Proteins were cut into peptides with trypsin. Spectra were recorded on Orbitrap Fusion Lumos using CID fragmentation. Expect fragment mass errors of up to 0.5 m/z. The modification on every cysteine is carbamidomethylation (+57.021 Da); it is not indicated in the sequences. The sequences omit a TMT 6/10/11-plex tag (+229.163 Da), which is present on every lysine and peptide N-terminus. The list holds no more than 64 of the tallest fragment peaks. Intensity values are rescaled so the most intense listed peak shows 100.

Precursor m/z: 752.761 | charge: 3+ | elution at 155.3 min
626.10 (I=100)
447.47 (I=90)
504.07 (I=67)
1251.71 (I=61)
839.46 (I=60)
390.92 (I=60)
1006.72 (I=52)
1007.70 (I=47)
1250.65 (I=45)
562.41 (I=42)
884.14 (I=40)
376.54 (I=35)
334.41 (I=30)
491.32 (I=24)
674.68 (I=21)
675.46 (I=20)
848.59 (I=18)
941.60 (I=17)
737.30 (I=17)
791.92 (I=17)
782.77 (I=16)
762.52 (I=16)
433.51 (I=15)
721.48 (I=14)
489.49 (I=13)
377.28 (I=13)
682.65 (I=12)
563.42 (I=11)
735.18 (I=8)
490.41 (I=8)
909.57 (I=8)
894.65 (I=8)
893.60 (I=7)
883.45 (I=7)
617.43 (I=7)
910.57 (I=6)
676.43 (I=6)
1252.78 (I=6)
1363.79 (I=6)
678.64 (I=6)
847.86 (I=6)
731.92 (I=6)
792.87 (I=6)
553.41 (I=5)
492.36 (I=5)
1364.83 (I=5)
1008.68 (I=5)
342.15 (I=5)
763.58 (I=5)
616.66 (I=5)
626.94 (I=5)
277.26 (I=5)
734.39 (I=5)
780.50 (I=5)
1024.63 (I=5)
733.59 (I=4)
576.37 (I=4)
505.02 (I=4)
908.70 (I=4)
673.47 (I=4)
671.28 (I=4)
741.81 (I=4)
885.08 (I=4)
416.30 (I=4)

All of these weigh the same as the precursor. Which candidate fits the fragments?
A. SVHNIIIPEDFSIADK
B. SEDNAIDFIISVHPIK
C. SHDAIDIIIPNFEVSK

(A)

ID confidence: confident
What each peak is:
m/z 491.32: y2+
m/z 562.41: y3+
m/z 675.46: y4+
m/z 762.52: y5+
m/z 909.57: y6+
m/z 1024.63: y7+
m/z 1250.65: y9+
m/z 626.10: y9++
m/z 1363.79: y10+
m/z 682.65: y10++
m/z 416.30: b2+
m/z 553.41: b3+
m/z 277.26: b3++
m/z 334.41: b4++
m/z 780.50: b5+
m/z 390.92: b5++
m/z 893.60: b6+
m/z 447.47: b6++
m/z 1006.72: b7+
m/z 504.07: b7++
m/z 674.68: b10++
m/z 791.92: b12++
m/z 883.45: b14++
m/z 673.47: y10-H2O++
m/z 782.77: b12-H2O++
m/z 492.36: y2+ M+1
m/z 563.42: y3+ M+1
m/z 676.43: y4+ M+1
m/z 1364.83: y10+ M+1